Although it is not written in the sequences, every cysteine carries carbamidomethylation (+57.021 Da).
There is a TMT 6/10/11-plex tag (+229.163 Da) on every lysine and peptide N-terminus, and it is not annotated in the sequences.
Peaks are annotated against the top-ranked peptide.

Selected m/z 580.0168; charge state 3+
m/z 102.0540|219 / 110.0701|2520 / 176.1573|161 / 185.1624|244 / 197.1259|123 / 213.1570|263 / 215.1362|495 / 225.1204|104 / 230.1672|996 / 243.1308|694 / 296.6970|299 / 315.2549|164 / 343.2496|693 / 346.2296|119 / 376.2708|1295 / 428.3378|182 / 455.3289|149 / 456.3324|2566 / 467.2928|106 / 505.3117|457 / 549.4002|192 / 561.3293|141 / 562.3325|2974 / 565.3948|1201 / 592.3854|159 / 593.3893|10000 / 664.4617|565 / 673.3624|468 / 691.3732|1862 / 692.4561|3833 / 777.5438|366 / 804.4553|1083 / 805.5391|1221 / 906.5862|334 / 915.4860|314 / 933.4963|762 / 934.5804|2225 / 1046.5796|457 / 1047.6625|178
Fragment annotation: {"376.2708": "y1 +K", "505.3117": "y2 +E", "562.3325": "y3 +G", "691.3732": "y4 +E", "804.4553": "y5 +L", "933.4963": "y6 +E", "1046.5796": "y7 +L", "343.2496": "b1 +L", "456.3324": "b2 +I", "593.3893": "b3 +H", "692.4561": "b4 +V", "805.5391": "b5 +L", "934.5804": "b6 +E", "1047.6625": "b7 +L", "673.3624": "y4-H2O", "915.4860": "y6-H2O", "315.2549": "a1", "428.3378": "a2", "565.3948": "a3", "664.4617": "a4", "777.5438": "a5", "906.5862": "a6", "185.1624": "int. VL-CO", "213.1570": "int. VL", "215.1362": "int. LE-CO", "225.1204": "int. LE-H2O", "243.1308": "int. LE", "102.0540": "imm(E)", "110.0701": "imm(H)", "230.1672": "cleaved tag"}
ID: LIHVLELEGEK (prob. 99%)
Calculated monoisotopic mass: 1737.0442 Da; Precursor error: -9.0 ppm; Explained intensity: 96%; Bonds covered: 10 of 10; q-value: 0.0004; Organism: Nematostella vectensis; Measured neutral mass: 1737.029 Da

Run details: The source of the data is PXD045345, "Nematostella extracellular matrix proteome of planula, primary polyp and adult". The sample originates from Nematostella vectensis. Conditions of this sample: material: decellularized mesoglea (extracellular matrix). Proteolysis was carried out with trypsin. Spectra were acquired on Q Exactive.